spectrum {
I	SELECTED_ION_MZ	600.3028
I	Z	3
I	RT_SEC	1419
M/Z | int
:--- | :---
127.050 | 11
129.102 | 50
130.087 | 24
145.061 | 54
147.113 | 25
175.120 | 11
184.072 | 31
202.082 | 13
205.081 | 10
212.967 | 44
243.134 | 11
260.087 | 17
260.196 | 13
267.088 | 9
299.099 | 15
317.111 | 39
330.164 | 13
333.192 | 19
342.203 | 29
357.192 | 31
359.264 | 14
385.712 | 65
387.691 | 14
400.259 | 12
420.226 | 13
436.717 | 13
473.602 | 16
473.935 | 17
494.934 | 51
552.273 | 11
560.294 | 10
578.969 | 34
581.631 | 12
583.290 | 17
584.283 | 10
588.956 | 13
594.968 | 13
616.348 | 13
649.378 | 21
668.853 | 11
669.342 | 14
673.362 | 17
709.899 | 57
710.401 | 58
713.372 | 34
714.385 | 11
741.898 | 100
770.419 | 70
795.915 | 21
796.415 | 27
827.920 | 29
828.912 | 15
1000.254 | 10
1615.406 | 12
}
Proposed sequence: GSGDPM[Oxidation]RPSKPGPVSWK
Estimated probability: 99%
PTMs: oxidation on M6; Molecular formula: C78H123N23O24S; Monoisotopic mass: 1797.8832 Da; Precursor mass error: +1.9 ppm; Cleavages seen: 9 of 16; Measured neutral mass: 1797.887 Da; Stretches of unproven order: G1-S2, P5-K10, P13-V14
Peak annotations: b2-H2O 127.050, y1-H2O 129.102, y1-NH3 130.087, b2 145.061, y1 147.113, b3-H2O 184.072, b3 202.082, internal-SGD 260.087, b4-H2O 299.099, b4 317.111, y2 333.192, y7²⁺ 385.712, y3 420.226, p-CH4SO³⁺ 578.969, y5 616.348, y6 673.362, y13-CH4SO²⁺ 709.899, y13-CH4SO²⁺ 13C 710.401, internal-PM[Oxidation]RPSK 713.372, y13²⁺ 741.898, y7 770.419, y15²⁺ 827.920

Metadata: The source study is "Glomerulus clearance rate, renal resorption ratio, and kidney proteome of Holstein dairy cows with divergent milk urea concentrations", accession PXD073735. Sample organism: Bos taurus. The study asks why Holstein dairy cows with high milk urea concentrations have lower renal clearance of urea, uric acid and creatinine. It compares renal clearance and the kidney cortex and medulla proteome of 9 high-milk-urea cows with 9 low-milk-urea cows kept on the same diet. Recorded for this sample: strain: German Holstein; material: kidney cortex and medulla; medium: total mixed ration, 15% crude protein. Protein digestion was performed with trypsin. Instrument = Q Exactive HF.